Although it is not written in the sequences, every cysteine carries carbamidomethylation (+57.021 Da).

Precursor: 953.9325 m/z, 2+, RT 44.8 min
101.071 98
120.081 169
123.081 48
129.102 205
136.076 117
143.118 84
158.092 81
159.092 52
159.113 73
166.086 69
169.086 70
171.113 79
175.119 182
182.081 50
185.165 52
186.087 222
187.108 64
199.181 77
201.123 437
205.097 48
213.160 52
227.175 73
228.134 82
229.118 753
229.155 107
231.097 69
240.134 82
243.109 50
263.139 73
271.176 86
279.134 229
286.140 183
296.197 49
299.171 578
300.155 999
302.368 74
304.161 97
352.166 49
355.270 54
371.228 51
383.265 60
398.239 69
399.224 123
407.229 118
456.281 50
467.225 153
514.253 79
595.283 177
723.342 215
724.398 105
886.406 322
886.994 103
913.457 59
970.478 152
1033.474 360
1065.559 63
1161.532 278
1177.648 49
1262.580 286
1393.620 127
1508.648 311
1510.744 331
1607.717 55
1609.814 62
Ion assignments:
* 101.071 = imm. Q
* 120.081 = imm. F
* 136.076 = imm. Y
* 143.118 = internal AV-CO
* 158.092 = y1-NH3
* 171.113 = internal AV
* 175.119 = y1
* 201.123 = a2
* 229.118 = b2
* 286.140 = internal AVD
* 300.155 = b3
* 304.161 = y2
* 371.228 = a4
* 399.224 = b4
* 467.225 = y3
* 514.253 = b5
* 595.283 = y4
* 723.342 = y5
* 886.406 = y6
* 1033.474 = y7
* 1161.532 = y8
* 1262.580 = y9
* 1393.620 = y10
* 1508.648 = y11
* 1607.717 = y12
Potential peptides:
- DLAVDMTQFYQQYER (almost certain, 99%)
PTMs: none
Elemental formula: C84H123N21O28S
Calculated monoisotopic mass: 1905.8567 Da
Share of listed intensity explained: 60%
Bonds covered: 13 of 14
Neutral mass: 1905.850 Da
Order not shown by the fragments: D1-L2

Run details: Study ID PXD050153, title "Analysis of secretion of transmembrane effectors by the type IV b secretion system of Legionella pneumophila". The sample material stems from Legionella pneumophila. The sample was digested using trypsin. The instrument was Q Exactive, and the fragmentation method was HCD.